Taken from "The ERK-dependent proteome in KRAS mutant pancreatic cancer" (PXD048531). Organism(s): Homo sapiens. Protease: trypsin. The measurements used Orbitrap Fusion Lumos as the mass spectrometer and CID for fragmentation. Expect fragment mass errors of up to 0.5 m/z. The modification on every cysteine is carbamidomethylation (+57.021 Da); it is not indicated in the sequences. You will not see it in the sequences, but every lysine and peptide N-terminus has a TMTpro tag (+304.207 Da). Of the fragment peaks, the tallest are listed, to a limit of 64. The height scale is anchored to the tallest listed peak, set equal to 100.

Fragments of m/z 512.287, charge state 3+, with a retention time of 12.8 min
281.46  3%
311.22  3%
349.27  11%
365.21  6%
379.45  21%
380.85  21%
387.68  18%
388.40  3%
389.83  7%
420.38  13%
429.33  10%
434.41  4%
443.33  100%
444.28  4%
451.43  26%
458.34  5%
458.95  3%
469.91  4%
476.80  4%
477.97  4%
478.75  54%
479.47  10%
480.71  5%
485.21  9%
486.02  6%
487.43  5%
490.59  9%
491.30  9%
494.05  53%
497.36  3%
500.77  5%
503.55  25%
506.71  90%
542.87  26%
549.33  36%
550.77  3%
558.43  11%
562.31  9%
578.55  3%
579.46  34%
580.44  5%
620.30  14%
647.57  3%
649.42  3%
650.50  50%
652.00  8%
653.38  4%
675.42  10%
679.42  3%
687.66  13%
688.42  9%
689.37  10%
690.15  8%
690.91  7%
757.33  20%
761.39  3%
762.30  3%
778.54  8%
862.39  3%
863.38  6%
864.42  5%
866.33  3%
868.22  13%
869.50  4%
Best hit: DEAHQAQK - 99%
Mods: only the fixed ones
Chemical formula: C53[13C]14H109N15[15N]4O21
Bonds covered: 7 of 7
From protein: Serine/threonine-protein phosphatase 2A 56 kDa regulatory subunit gamma isoform (PPP2R5C, Q13362)
Residues: 477-484
Order not fixed by the main ion series: none
What each peak is:
b5++: 443.33
precursor-H2O+++: 506.71
b6++: 478.75
y6++: 494.05
y3+: 650.50
b2+: 549.33
y2+: 579.46
b7++: 542.87
y1+: 451.43
b4++: 379.45
b4+: 757.33
b3+: 620.30
b1+: 420.38
y7++: 558.43
y4+: 778.54
y4++: 389.83
y2+ iso1: 580.44
y5++: 458.34